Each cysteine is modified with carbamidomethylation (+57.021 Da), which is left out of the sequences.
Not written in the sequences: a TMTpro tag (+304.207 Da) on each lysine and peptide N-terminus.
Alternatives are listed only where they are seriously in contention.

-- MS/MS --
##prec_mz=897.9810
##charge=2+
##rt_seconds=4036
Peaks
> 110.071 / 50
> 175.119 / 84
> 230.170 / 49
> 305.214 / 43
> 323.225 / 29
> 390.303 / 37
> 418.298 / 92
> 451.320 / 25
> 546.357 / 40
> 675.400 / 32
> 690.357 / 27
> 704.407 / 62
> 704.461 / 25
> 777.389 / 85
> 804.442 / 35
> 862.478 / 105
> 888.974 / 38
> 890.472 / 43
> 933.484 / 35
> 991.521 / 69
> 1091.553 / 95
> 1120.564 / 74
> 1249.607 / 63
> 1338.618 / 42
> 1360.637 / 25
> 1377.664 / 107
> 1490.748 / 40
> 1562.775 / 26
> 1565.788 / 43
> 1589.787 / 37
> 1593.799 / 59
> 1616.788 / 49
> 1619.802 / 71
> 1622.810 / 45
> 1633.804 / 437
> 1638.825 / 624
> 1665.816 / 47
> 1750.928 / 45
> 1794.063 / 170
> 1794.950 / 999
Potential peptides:
  LQEEEGTPFTAIR (confidence 99%)
Mods: only the fixed ones | Chemical formula: C73[13C]7H128N18[15N]2O26 | Monoisotopic mass: 1793.9484 Da | Intensity explained: 50% | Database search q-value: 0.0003 | Species: Rattus norvegicus
Interpreted peaks: 175.119 is y1 | 305.214 is tag ion | 390.303 is a1 | 418.298 is b1 | 546.357 is b2 | 675.400 is b3 | 704.407 is y6 | 804.442 is b4 | 862.478 is y8 | 888.974 is p-H2O²⁺ | 933.484 is b5 | 991.521 is y9 | 1091.553 is b7 | 1120.564 is y10 | 1249.607 is y11 | 1360.637 is y12-NH3 | 1377.664 is y12 | 1794.950 is p

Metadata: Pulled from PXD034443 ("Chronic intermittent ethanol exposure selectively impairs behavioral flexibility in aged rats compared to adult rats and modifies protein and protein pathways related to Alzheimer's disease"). Sampled organism(s): Rattus norvegicus. Recorded for this sample: material: hippocampus; time: young adult (8 weeks old at start); tmt mix: ethanol gavage and water gavage rats; fraction: 18. Proteins were digested with trypsin. The spectra were recorded on Q Exactive HF.